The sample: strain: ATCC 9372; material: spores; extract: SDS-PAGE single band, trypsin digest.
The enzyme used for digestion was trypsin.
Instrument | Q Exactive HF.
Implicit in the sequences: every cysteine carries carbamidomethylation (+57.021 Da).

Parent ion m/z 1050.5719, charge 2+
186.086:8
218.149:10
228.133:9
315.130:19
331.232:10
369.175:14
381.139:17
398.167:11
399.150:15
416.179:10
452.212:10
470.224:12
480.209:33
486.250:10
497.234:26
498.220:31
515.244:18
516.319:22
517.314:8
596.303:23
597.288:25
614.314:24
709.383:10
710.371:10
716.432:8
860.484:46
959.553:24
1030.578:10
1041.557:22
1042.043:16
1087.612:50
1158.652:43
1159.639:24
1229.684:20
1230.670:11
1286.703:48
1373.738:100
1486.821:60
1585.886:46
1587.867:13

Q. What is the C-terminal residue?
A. Lysine, symbol K.

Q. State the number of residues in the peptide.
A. 23 residues in total.

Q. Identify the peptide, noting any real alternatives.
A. QGETVVISGAAGAVGSTVGQIAK (confidence 0.99)

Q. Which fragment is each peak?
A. 218.149: y(2)+, 331.232: y(3)+, 516.319: y(5)+, 716.432: y(7)+, 860.484: y(9)+, 959.553: y(10)+, 1030.578: y(11)+, 1087.612: y(12)+, 1158.652: y(13)+, 1229.684: y(14)+, 1286.703: y(15)+, 1373.738: y(16)+, 1486.821: y(17)+, 1585.886: y(18)+, 186.086: b(2)+, 315.130: b(3)+, 416.179: b(4)+, 515.244: b(5)+, 614.314: b(6)+, 398.167: b(4)-H2O+, 399.150: b(4)-NH3+, 497.234: b(5)-H2O+, 498.220: b(5)-NH3+, 596.303: b(6)-H2O+, 597.288: b(6)-NH3+, 709.383: b(7)-H2O+, 710.371: b(7)-NH3+, 1041.557: p-H2O++, 1042.043: p-NH3++, 228.133: int(GAV)

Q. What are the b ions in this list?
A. b2, b3, b4, b5 and b6.